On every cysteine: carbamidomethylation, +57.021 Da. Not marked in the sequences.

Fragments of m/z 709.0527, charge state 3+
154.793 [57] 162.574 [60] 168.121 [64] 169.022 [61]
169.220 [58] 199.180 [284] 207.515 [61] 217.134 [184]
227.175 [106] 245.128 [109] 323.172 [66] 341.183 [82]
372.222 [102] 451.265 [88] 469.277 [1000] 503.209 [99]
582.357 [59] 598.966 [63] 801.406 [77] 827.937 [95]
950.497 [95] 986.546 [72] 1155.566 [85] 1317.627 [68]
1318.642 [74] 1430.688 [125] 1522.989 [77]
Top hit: ILPFEEIKTEDDLIPPGAK, strong
Mods: none
Monoisotopic mass: 2124.1354 Da
Intensity explained: 66%
Cleavages seen: 6 of 18
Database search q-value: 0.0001
Source protein: Cytochrome c oxidase subunit 4, mitochondrial (ASPBRDRAFT_123195, A0A1L9UM82)
Identified fragments:
154.793 [57](?) 162.574 [60](?) 168.121 [64](?) 169.022 [61](?)
169.220 [58](?) 199.180 [284](a2) 207.515 [61](?) 217.134 [184](PF-CO internal)
227.175 [106](b2) 245.128 [109](PF internal) 323.172 [66](PPGA internal) 341.183 [82](?)
372.222 [102](y4) 451.265 [88](?) 469.277 [1000](y5) 503.209 [99](PFEE internal)
582.357 [59](y6) 598.966 [63](?) 801.406 [77](?) 827.937 [95](y15++)
950.497 [95](?) 986.546 [72](?) 1155.566 [85](?) 1317.627 [68](?)
1318.642 [74](?) 1430.688 [125](b12) 1522.989 [77](?)

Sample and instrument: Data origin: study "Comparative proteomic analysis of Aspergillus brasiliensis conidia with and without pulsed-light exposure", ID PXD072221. The sample is from Aspergillus brasiliensis CBS 101740. Conditions of this sample: strain: CBS 101740; material: conidia; treatment: pulsed light; dose: 1.24 J/cm2. Proteins were cut into peptides with trypsin. MS instrument: Q Exactive HF.